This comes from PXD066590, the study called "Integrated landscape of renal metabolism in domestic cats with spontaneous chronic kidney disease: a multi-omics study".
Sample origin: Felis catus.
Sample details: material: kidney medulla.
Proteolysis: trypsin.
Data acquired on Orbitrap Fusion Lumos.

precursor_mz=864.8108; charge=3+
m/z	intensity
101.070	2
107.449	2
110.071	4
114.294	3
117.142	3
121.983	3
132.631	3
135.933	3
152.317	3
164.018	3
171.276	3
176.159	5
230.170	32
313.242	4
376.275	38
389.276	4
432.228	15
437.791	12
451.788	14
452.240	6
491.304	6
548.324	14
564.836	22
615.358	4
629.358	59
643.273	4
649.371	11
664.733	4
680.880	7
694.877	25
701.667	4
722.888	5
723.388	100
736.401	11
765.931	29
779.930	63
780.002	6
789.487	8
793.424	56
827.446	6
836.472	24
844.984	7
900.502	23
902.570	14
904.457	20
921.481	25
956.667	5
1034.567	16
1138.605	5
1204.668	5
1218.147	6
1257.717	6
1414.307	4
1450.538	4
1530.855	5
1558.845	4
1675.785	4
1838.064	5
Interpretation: [TMT6plex]-SDK[TMT6plex]LPEEMGLLQGSTGDK[TMT6plex] (0.99)
PTMs: a TMT 6/10/11-plex tag on the N-terminus, a TMT 6/10/11-plex tag on K3 and a TMT 6/10/11-plex tag on K18
Intensity explained: 80%
Bond coverage: 16 of 17
Taxon: Felis catus
Labelled peaks: 101.070 (immonium Q) | 230.170 (whole tag) | 376.275 (y_1+) | 432.228 (b_2+) | 451.788 (b_4++) | 452.240 (y_7-H2O++) | 491.304 (y_2+) | 548.324 (y_3+) | 564.836 (b_6++) | 629.358 (b_7++) | 649.371 (y_4+) | 694.877 (b_8++) | 723.388 (b_9++) | 736.401 (y_5+) | 779.930 (b_10++) | 789.487 (b_3+) | 793.424 (y_6+) | 836.472 (b_11++) | 900.502 (b_12++) | 902.570 (b_4+) | 904.457 (y_7-NH3+) | 921.481 (y_7+) | 1034.567 (y_8+) | 1138.605 (y_17++) | 1204.668 (y_10+) | 1257.717 (b_7+) | 1530.855 (a_10+) | 1558.845 (b_10+)